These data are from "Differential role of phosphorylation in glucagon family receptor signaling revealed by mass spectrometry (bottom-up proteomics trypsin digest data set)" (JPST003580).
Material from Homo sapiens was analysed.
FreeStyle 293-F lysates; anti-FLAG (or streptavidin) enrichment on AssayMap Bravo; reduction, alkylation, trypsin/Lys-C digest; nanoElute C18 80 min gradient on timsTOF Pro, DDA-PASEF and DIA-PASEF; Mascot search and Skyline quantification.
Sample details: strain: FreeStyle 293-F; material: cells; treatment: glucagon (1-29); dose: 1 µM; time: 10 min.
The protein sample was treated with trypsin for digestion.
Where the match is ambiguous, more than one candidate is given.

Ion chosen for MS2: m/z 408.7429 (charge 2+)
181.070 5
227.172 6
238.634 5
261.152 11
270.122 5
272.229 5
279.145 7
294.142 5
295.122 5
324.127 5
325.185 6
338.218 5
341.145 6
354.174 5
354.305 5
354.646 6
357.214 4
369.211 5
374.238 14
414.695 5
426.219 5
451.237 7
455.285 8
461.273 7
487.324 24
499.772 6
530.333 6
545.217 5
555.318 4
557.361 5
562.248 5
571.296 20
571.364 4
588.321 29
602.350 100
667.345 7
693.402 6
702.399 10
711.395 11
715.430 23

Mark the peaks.
602.350  y5
487.324  y4
715.430  y6
374.238  y3
261.152  y2
455.285  internal-LDLI
357.214  y3-NH3

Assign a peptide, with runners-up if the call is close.
1. TLDLINK (prob. 0.99)

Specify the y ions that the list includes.
y2, y3, y4, y5 and y6.

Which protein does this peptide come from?
Protein CIP2A (CIP2A, Q8TCG1), residues 482 to 488.